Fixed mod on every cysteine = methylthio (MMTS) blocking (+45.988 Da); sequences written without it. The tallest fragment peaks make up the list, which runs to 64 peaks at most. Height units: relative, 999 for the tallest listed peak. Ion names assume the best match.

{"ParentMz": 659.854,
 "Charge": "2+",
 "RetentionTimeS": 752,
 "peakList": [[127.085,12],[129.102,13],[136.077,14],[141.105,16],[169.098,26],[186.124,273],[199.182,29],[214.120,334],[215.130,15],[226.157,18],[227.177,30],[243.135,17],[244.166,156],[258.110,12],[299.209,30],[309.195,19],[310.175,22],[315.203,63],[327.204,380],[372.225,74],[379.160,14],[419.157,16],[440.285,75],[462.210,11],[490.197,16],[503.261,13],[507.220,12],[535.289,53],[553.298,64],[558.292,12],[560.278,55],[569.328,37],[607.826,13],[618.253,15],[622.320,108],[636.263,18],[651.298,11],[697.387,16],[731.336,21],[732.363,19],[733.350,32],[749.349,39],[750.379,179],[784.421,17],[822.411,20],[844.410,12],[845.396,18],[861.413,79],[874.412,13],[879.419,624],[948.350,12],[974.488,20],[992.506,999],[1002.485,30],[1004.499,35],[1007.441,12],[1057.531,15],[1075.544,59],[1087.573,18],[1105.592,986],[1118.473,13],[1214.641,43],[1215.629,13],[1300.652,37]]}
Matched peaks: 129.102 -> y1-H2O; 136.077 -> Imm-Y; 169.098 -> internal AP; 186.124 -> a2; 199.182 -> internal II-CO; 214.120 -> b2; 226.157 -> y2-H2O; 227.177 -> internal II; 243.135 -> internal IE; 244.166 -> y2; 258.110 -> internal EQ; 299.209 -> a3; 309.195 -> b3-H2O; 310.175 -> b3-NH3; 315.203 -> y3; 327.204 -> b3; 372.225 -> y4; 379.160 -> internal QSY; 440.285 -> b4; 535.289 -> y5; 553.298 -> y10++; 569.328 -> b5; 622.320 -> y6; 697.387 -> b6; 732.363 -> y7-H2O; 733.350 -> y7-NH3; 750.379 -> y7; 784.421 -> b7; 861.413 -> y8-H2O; 879.419 -> y8; 974.488 -> y9-H2O; 992.506 -> y9; 1004.499 -> b9; 1057.531 -> b10-H2O; 1075.544 -> b10; 1087.573 -> y10-H2O; 1105.592 -> y10
Peptide call: NVIIEQSYGAPK
Assignment confidence: 99%
Elemental formula: C59H95N15O19 | Calculated monoisotopic mass: 1317.6929 Da | Intensity explained: 91% | Backbone bonds with an ion: 9 of 11 | Protein match: Chaperonin HSP60, mitochondrial (HSP60, Q37683) | Residues: 44-55 | Residues the ladder does not order: N1-V2, P11-K12

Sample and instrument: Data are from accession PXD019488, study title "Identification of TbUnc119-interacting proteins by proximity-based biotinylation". This one is from Trypanosoma brucei. Streptavidin bead pull-down of biotinylated proteins; TCEP reduction, MMTS alkylation, overnight on-bead trypsin digestion, desalting; Eksigent nanoLC trap-elute chip LC on TripleTOF 5600 in information-dependent acquisition. Sample conditions: strain: procyclic form; material: cells; genotype: N-terminal BioID2 fusion of TbUnc119 (3HA-BioID2-TbUnc119), cumate-inducible; treatment: proximity biotinylation bait: TbUnc119; extract: streptavidin affinity-purified biotinylated proteins, on-bead trypsin digest. The peptides come from proteins digested with trypsin. Instrument of acquisition: TripleTOF 5600.